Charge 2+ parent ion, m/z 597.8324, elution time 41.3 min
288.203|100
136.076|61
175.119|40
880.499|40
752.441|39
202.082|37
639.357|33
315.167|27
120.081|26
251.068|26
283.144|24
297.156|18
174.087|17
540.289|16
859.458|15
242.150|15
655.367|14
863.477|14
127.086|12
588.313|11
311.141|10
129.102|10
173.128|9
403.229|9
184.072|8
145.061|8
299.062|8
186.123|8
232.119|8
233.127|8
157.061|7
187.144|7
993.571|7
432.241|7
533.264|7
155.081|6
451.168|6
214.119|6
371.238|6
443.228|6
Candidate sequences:
- NSIQIVHDIR (confidence 0.99)
Monoisotopic mass: 1193.6517 Da | Mass error: -1.2 ppm | Backbone bonds with an ion: 8 of 9 | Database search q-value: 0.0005
Ions assigned: 175.119 [y1]; 288.203 [y2]; 403.229 [y3]; 540.289 [y4]; 639.357 [y5]; 752.441 [y6]; 880.499 [y7]; 202.082 [b2]; 315.167 [b3]; 443.228 [b4]; 863.477 [y7-NH3]; 432.241 [y7-NH3++]; 184.072 [b2-H2O]; 297.156 [b3-H2O]; 174.087 [a2]; 242.150 [internal IQ]

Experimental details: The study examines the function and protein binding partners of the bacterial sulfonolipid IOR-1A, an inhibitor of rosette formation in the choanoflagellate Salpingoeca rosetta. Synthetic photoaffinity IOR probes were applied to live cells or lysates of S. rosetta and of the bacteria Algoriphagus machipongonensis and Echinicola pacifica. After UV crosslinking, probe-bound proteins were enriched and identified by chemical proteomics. Peptides were generated by digestion with trypsin.